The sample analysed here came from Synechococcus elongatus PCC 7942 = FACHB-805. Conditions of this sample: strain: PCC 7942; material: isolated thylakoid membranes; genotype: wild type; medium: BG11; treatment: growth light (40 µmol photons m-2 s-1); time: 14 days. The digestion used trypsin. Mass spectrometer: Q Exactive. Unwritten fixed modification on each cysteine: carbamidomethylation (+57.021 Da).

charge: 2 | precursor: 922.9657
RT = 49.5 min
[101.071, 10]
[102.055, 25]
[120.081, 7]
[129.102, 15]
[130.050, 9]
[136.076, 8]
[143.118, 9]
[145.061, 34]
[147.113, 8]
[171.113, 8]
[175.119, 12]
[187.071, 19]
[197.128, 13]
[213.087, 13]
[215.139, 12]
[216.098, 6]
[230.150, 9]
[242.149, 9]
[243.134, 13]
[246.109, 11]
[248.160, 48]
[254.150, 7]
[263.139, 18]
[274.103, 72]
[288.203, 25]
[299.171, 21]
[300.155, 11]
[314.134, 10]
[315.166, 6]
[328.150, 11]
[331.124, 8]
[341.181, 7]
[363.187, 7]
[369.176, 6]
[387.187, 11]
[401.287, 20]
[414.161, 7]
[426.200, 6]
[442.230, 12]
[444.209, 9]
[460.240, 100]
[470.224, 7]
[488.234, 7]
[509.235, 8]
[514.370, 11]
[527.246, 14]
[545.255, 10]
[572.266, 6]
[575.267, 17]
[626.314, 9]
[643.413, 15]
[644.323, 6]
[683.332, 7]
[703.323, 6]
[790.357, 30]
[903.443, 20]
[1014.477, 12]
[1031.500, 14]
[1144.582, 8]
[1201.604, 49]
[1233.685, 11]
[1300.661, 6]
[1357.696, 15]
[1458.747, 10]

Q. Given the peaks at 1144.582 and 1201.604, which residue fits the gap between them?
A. The gap comes to 57.022. The residue that fits is glycine (G), residue mass 57.021.

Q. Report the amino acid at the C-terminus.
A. Lysine, written K.

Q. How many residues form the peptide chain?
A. The peptide is 18 residues long.

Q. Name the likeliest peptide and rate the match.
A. SGELTGVGIQLSQDPDTK - 99%

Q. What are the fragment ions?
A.
y4: 460.240
b3: 274.103
y11: 1201.604
y2: 248.160
b2: 145.061
y7: 790.357
imm. E: 102.055
int. GIQ: 299.171
y8: 903.443
int. GE: 187.071
y5: 575.267
y13: 1357.696
y1-H2O: 129.102
b6-H2O: 527.246
y9: 1031.500
int. LT-H2O: 197.128
int. DP: 213.087
int. EL: 243.134
int. LT: 215.139
y9-NH3: 1014.477
y4-H2O: 442.230
b4: 387.187
int. GEL: 300.155
a3: 246.109
y14: 1458.747
b6: 545.255
int. PDT: 314.134
imm. Q: 101.071
b7-H2O: 626.314
int. IQ: 242.149
y2-H2O: 230.150
int. LSQD: 444.209
int. GI-CO: 143.118
int. GI: 171.113
int. SQD: 331.124
y1: 147.113
y10: 1144.582
y3: 363.187
b8-H2O: 683.332
b5: 488.234
b5-H2O: 470.224
b7: 644.323
y6: 703.323
int. TGVG: 315.166
int. SQ: 216.098
b4-H2O: 369.176